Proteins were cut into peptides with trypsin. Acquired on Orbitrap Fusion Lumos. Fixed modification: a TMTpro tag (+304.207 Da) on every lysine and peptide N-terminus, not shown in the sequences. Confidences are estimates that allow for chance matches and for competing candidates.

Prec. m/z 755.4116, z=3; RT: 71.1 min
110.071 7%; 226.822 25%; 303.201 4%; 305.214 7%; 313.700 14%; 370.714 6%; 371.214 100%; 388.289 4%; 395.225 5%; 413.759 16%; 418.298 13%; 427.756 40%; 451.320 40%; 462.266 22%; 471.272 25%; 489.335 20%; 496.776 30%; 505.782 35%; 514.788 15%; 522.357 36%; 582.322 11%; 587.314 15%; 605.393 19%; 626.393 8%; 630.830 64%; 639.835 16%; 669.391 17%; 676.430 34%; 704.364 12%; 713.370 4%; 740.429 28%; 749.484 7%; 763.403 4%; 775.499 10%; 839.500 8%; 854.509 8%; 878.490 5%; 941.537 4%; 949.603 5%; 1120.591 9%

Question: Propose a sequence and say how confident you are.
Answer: IAHDISSYSFVAM(ox)AK 99%

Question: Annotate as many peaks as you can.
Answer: imm. H (110.071); intact tag (305.214); b3++ (313.700); y4++ (370.714); b4++ (371.214); b1+ (418.298); b5++ (427.756); y1+ (451.320); b6-H2O++ (462.266); b6++ (471.272); b2+ (489.335); b7-H2O++ (505.782); b7++ (514.788); y2+ (522.357); b8-H2O++ (587.314); y3-CH4SO+ (605.393); b3+ (626.393); b9-H2O++ (630.830); b9++ (639.835); y3+ (669.391); y4-CH4SO+ (676.430); b10-H2O++ (704.364); b10++ (713.370); y4+ (740.429); y5-CH4SO+ (775.499); y5+ (839.500); b5+ (854.509); b6+ (941.537)